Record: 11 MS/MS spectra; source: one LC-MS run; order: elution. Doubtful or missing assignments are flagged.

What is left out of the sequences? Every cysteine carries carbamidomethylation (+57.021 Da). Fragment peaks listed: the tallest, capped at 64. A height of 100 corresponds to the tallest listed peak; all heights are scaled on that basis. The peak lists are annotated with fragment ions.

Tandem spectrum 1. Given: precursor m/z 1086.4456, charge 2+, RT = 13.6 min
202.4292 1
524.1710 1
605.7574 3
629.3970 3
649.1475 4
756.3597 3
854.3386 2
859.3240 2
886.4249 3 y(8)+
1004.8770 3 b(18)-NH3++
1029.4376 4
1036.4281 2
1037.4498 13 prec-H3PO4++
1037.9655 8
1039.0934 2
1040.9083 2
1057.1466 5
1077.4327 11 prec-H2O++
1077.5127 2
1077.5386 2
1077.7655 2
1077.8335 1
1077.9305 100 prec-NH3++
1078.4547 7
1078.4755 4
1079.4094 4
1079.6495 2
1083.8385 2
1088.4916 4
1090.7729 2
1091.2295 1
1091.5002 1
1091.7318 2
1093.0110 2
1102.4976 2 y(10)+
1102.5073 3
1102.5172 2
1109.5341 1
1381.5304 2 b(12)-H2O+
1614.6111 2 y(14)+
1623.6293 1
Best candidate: QRGSETDT(ph)DSEIHESASDK (25%); QRGSET(ph)DTDSEIHESASDK (20%); QRGS(ph)ETDTDSEIHESASDK (10%)
Neutral mass: 2170.877 Da

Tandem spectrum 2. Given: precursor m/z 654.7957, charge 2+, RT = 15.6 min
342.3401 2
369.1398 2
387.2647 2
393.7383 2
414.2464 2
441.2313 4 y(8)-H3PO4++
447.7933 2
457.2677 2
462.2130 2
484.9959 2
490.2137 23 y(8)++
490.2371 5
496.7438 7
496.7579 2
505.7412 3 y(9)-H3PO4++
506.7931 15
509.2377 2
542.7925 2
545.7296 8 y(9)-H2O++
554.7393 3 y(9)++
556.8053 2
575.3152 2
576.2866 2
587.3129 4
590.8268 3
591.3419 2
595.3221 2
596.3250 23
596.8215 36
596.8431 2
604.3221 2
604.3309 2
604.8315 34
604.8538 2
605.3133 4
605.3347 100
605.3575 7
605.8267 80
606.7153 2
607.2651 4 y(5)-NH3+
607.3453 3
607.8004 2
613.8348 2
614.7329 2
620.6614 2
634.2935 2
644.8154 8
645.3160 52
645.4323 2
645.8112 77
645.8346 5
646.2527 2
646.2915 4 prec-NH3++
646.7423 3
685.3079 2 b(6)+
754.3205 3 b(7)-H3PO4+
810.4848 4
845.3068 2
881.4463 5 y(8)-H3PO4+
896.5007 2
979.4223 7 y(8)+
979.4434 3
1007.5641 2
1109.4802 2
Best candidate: SLEPEES(ph)PGKR (90%)
Error: +0.8 ppm
Backbone bonds with an ion: 3 of 10
Protein: PHD finger protein 20 (PHF20, Q9BVI0)
Position in protein: 482-492
Taxon: Homo sapiens
Neutral mass: 1307.577 Da

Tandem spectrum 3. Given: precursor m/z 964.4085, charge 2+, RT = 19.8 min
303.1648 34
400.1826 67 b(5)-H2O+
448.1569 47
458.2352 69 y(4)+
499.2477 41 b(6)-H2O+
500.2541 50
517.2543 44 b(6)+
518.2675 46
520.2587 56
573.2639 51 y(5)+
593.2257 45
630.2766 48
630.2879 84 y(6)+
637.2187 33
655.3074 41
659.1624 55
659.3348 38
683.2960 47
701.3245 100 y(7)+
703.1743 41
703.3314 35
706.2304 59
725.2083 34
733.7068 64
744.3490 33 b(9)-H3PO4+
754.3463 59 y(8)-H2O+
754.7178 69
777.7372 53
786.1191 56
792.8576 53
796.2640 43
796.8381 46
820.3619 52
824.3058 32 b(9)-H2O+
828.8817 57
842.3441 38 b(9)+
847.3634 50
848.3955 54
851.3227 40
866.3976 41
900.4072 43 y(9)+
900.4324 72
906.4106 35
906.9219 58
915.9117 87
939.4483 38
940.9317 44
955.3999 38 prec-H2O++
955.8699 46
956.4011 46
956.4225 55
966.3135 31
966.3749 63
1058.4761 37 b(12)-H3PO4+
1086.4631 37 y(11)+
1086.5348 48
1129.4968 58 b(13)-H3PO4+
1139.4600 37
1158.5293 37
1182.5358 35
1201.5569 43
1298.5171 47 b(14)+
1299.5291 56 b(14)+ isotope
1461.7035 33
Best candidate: ASATSVS(ph)SAGEQAAGDPEGR (50%); ASATS(ph)VSSAGEQAAGDPEGR (15%); ASATSVSS(ph)AGEQAAGDPEGR (15%)
Neutral mass: 1926.802 Da

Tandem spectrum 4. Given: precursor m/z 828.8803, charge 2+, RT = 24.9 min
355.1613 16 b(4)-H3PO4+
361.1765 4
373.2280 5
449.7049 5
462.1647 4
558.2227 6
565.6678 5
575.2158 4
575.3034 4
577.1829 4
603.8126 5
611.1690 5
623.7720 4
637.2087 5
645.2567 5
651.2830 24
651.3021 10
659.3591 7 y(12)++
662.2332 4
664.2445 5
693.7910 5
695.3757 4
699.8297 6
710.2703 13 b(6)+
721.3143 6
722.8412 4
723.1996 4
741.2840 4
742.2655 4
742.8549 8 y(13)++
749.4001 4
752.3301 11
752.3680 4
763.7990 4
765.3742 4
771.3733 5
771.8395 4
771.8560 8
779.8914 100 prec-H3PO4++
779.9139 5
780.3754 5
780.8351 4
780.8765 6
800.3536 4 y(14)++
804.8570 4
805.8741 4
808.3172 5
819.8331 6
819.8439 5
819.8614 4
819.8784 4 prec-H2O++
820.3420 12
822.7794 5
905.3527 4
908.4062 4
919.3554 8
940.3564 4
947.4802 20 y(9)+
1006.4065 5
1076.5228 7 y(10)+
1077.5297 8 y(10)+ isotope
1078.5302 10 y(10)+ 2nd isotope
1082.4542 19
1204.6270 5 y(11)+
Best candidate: GDS(ph)LKEPTSIAESSR (90%)
Error: +3.4 ppm
Backbone bonds with an ion: 6 of 14
Protein: Palmitoyltransferase ZDHHC5 (ZDHHC5, Q9C0B5)
Position in protein: 378-392
Taxon: Homo sapiens
Neutral mass: 1655.746 Da

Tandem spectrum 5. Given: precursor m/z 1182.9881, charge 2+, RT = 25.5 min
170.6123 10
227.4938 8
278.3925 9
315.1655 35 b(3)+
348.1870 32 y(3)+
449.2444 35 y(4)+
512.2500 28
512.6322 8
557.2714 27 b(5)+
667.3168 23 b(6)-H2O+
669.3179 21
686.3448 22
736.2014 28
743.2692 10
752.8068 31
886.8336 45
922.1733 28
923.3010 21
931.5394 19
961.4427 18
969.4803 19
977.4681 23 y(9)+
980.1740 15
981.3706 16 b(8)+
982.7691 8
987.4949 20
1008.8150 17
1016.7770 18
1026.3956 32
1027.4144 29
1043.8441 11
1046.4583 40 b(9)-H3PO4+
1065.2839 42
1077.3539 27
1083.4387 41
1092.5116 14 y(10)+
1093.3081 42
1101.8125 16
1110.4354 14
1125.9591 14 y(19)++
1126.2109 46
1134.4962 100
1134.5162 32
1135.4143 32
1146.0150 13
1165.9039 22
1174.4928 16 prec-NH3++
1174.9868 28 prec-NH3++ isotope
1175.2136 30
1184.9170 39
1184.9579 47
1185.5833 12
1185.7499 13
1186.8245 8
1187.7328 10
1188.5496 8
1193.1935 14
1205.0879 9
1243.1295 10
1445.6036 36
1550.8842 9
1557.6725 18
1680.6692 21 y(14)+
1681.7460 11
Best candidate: NSIQNQES(ph)YEDGPCTITSNK (60%); NSIQNQESY(ph)EDGPCTITSNK (35%)
Protein: Trafficking protein particle complex subunit 8 (TRAPPC8, Q9Y2L5)
Position in protein: 252-271
Taxon: Homo sapiens
Neutral mass: 2363.962 Da

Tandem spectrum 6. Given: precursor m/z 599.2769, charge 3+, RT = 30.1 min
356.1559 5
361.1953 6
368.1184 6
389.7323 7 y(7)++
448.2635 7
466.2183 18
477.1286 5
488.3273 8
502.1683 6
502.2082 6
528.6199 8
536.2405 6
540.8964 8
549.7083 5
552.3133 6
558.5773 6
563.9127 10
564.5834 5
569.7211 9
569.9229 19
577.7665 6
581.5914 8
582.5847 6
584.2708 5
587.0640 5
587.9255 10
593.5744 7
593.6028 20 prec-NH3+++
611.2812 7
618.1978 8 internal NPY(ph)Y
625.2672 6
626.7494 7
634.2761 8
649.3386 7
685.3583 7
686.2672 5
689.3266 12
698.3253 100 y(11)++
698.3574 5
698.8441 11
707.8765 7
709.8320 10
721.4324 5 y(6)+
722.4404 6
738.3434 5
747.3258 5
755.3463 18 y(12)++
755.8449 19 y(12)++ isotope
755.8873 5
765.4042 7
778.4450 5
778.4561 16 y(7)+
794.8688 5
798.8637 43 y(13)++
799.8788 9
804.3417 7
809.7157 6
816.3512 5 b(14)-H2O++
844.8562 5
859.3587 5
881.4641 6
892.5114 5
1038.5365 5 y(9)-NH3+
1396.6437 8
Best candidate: AQSNPY(ph)YNGPHLNLK (75%); AQSNPYY(ph)NGPHLNLK (15%)
Protein: LIM domain only protein 7 (LMO7, Q8WWI1)
Position in protein: 180-194
Taxon: Homo sapiens
Neutral mass: 1794.809 Da

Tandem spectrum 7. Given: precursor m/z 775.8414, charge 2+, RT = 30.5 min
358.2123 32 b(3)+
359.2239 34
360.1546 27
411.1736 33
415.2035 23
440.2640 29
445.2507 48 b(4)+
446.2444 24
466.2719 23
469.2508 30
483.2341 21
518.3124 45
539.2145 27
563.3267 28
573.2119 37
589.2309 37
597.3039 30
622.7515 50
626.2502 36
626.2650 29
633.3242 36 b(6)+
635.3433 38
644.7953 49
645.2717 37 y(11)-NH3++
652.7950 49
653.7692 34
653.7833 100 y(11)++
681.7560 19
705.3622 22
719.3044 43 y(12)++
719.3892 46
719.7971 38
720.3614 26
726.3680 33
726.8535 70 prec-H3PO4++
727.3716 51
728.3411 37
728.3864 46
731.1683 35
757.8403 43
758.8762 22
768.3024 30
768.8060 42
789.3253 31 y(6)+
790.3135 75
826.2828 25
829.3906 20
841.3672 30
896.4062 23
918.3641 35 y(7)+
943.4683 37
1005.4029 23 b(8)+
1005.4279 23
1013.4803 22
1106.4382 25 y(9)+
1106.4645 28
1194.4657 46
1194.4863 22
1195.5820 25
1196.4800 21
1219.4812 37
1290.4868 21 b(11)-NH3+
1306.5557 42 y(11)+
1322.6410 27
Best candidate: LMLSTSEY(ph)SQSPK (75%); LMLSTSEYSQS(ph)PK (20%)
Protein: TP53-binding protein 1 (TP53BP1, Q12888)
Position in protein: 515-527
Taxon: Homo sapiens
Neutral mass: 1549.668 Da

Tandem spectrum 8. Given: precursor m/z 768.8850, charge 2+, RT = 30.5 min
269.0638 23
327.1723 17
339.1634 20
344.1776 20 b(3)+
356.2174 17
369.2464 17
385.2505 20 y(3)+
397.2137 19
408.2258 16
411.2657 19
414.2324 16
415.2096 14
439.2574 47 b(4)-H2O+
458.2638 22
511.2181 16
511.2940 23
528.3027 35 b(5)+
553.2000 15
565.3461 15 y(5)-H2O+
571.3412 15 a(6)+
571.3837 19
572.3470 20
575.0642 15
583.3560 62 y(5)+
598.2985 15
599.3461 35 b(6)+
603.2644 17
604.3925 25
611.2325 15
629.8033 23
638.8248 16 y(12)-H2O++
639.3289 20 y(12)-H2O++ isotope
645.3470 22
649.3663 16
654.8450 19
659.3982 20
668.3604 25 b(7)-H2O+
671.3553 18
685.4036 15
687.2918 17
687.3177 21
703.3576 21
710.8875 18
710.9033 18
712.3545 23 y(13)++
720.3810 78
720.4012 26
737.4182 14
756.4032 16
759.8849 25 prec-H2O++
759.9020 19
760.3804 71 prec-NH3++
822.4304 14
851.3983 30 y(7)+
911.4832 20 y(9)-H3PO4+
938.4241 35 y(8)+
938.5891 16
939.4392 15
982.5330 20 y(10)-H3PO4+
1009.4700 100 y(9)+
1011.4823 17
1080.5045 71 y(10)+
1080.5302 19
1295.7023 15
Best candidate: IETIAASST(ph)PTPIR (60%); IETIAASS(ph)TPTPIR (35%)
Protein: Arf-GAP with GTPase, ANK repeat and PH domain-containing protein 3 (AGAP3, Q96P47)
Position in protein: 316-329
Taxon: Homo sapiens
Neutral mass: 1535.755 Da

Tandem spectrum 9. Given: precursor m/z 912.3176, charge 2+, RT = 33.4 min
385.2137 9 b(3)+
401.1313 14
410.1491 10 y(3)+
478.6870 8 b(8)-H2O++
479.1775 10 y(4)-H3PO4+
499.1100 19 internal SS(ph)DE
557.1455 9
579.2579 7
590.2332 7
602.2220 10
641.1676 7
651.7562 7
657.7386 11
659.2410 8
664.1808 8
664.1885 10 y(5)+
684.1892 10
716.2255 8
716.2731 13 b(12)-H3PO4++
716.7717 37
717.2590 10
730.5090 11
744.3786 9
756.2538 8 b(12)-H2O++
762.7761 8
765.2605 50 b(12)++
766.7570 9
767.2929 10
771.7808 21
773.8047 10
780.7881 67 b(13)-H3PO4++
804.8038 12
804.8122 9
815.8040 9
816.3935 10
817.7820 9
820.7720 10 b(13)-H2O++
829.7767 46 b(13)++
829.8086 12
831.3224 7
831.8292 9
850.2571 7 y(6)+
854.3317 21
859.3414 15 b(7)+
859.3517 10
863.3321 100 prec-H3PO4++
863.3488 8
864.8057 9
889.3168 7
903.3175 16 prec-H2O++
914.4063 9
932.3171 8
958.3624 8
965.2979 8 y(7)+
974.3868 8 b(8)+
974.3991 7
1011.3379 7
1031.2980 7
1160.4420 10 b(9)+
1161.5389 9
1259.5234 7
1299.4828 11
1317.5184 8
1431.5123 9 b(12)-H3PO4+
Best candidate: EVRDEDDDWSS(ph)DEF (65%); EVRDEDDDWS(ph)SDEF (35%)
Protein: DNA-directed RNA polymerase II subunit GRINL1A (POLR2M, P0CAP2)
Position in protein: 355-368
Taxon: Homo sapiens
Neutral mass: 1822.621 Da

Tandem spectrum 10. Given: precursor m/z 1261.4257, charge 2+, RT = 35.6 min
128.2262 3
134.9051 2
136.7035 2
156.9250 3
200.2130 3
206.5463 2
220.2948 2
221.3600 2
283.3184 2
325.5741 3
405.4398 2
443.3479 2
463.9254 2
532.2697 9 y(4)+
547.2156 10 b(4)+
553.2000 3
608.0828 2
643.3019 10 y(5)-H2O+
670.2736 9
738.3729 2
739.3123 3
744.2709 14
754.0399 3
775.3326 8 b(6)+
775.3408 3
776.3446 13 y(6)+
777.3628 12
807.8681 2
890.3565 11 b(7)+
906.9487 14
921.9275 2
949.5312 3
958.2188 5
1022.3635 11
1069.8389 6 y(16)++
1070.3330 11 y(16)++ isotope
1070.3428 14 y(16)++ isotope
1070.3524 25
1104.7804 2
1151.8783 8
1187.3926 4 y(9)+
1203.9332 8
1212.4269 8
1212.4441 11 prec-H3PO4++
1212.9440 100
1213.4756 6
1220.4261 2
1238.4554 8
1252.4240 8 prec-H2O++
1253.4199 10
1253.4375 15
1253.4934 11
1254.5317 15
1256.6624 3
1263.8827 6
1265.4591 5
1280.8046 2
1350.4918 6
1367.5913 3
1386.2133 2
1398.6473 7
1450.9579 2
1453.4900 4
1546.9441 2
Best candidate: GYYYDLDDSY(ph)DES(ph)DEEEVR (35%); GYYYDLDDS(ph)YDES(ph)DEEEVR (35%); GYYYDLDDS(ph)Y(ph)DESDEEEVR (15%)
Protein: Genetic suppressor element 1 (GSE1, Q14687)
Position in protein: 754-772
Taxon: Homo sapiens
Neutral mass: 2520.837 Da

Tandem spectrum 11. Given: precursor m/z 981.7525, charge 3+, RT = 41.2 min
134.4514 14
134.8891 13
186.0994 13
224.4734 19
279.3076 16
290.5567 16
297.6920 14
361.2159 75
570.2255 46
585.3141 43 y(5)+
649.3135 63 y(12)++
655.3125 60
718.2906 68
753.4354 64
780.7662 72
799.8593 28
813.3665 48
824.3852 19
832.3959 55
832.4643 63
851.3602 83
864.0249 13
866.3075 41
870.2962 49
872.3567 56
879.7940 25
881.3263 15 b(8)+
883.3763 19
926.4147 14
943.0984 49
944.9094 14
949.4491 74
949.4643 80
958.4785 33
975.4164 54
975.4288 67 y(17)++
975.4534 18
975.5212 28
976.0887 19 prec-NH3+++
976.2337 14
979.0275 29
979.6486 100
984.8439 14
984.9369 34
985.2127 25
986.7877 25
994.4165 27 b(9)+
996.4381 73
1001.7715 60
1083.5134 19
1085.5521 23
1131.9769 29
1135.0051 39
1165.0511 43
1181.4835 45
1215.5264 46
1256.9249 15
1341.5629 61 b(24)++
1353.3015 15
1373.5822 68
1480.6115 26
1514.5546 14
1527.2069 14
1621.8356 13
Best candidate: AEETSS(ph)PVIGELWS(ph)PDQTAEASHVSR (50%); AEETS(ph)SPVIGELWS(ph)PDQTAEASHVSR (25%); AEET(ph)SSPVIGELWS(ph)PDQTAEASHVSR (10%)
Protein: Ankyrin repeat and LEM domain-containing protein 2 (ANKLE2, Q86XL3)
Position in protein: 483-508
Taxon: Homo sapiens
Neutral mass: 2942.236 Da

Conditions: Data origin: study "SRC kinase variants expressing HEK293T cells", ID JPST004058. Sample organism: Homo sapiens. Recorded for this sample: strain: HEK293T; material: cell lysate; extract: TiO2 phosphopeptide enrichment. The protease used was trypsin.